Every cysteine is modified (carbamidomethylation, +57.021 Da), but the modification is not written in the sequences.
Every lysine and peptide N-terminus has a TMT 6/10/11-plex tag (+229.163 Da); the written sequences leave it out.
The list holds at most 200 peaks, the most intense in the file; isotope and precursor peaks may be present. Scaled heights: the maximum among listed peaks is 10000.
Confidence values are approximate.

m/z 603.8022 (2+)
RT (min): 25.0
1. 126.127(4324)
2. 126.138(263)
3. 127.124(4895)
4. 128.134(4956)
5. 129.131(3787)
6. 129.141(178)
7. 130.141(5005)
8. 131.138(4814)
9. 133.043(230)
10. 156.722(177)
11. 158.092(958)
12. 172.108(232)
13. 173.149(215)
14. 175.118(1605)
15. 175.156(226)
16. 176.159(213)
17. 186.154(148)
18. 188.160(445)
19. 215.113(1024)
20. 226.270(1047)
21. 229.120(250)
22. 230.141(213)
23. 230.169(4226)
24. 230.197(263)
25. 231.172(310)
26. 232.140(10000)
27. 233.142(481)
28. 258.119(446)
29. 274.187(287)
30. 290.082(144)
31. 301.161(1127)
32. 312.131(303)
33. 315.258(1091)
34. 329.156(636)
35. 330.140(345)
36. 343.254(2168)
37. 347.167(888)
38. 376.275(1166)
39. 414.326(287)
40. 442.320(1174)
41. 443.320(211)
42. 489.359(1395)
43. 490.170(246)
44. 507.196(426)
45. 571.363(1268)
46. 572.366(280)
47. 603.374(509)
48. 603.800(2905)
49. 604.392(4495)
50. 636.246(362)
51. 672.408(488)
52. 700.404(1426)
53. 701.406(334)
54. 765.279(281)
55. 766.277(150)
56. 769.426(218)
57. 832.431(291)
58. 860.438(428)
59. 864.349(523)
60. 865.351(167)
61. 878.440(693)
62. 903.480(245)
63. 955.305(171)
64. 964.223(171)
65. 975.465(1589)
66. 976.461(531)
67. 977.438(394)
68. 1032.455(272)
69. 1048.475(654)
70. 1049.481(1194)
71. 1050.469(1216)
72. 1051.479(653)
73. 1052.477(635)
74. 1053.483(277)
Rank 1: LVEECN[Deamidated]GR
Posterior probability: 99%
Alternative assignments: none close
Error: -1.2 ppm
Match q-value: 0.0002
Protein: Phosphatidylserine lipase ABHD16A (ABHD16A, O95870)
Residues: 244-251
Taxon: Homo sapiens
Stretches of unproven order: none
Peak labels: 232.140 y_2, 130.141 reporter ion, 128.134 reporter ion, 127.124 reporter ion, 131.138 reporter ion, 126.127 reporter ion, 230.169 intact tag, 129.131 reporter ion, 603.800 p^2, 343.254 b_1, 175.118 y_1, 975.465 b_6, 700.404 b_4, 571.363 b_3, 442.320 b_2, 315.258 a_1, 215.113 y_2-NH3, 158.092 y_1-NH3, 347.167 y_3, 329.156 y_3-H2O, 976.461 b_6+i, 864.349 y_7, 672.408 a_4, 233.142 y_2+i, 860.438 b_5, 507.196 y_4, 330.140 y_3-NH3, 701.406 b_4+i, 231.172 intact tag+i, 414.326 a_2, 765.279 y_6, 572.366 b_3+i, 490.170 y_4-NH3, 133.043 C(cam) immonium, 443.320 b_2+i, 129.141 reporter ion, 865.351 y_7+i, 766.277 y_6+i

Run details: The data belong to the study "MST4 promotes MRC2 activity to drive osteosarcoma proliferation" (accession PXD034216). This one is from Homo sapiens. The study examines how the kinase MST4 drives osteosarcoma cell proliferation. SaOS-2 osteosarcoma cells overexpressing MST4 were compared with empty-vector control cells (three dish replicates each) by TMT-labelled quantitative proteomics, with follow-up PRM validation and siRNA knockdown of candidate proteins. Experimental condition: strain: SaOS-2; material: osteosarcoma cells; tmt mix: MST4 overexpression and empty vector control, three replicates each. Protein digestion was performed with trypsin. Instrument: Orbitrap Fusion, HCD.